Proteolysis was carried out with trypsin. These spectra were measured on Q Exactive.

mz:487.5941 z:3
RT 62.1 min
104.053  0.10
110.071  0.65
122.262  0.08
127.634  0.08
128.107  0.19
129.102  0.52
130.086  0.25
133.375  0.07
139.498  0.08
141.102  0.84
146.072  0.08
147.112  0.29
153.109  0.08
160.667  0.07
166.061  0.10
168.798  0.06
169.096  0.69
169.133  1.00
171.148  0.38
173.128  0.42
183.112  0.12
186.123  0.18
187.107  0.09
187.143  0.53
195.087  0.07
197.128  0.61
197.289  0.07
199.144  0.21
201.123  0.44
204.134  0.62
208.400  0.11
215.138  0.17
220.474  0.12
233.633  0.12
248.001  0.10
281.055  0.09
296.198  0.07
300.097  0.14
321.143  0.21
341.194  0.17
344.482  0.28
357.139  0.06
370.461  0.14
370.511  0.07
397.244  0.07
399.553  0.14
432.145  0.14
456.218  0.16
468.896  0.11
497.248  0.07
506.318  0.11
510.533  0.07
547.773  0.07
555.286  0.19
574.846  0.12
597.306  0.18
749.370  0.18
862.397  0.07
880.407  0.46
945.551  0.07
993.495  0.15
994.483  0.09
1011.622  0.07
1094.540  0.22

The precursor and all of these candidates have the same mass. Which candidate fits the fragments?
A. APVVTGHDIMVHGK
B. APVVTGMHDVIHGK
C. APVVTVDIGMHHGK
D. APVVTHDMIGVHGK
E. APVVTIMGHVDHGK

APVVTIMGHVDHGK, labeled E.

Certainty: 0.99
Annotated peaks:
- 169.133: int(PV-CO)
- 141.102: a2
- 169.096: b2
- 110.071: Imm-H
- 204.134: y2
- 197.128: int(PV)
- 187.143: int(TI-CO)
- 129.102: y1-H2O
- 880.407: y8
- 201.123: int(VT)
- 173.128: int(VT-CO)
- 171.148: int(VV-CO)
- 147.112: y1
- 130.086: y1-NH3
- 1094.540: y10
- 199.144: int(VV)
- 555.286: y5
- 749.370: y7
- 186.123: y2-H2O
- 597.306: y11++
- 215.138: int(TI)
- 341.194: y3
- 456.218: y4
- 993.495: y9
- 183.112: int(VT-H2O)
- 104.053: Imm-M
- 187.107: y2-NH3
- 296.198: int(PVV)
- 497.248: y9++
- 547.773: y10++
- 397.244: int(PVVT)
- 862.397: y8-H2O
- 195.087: int(GH)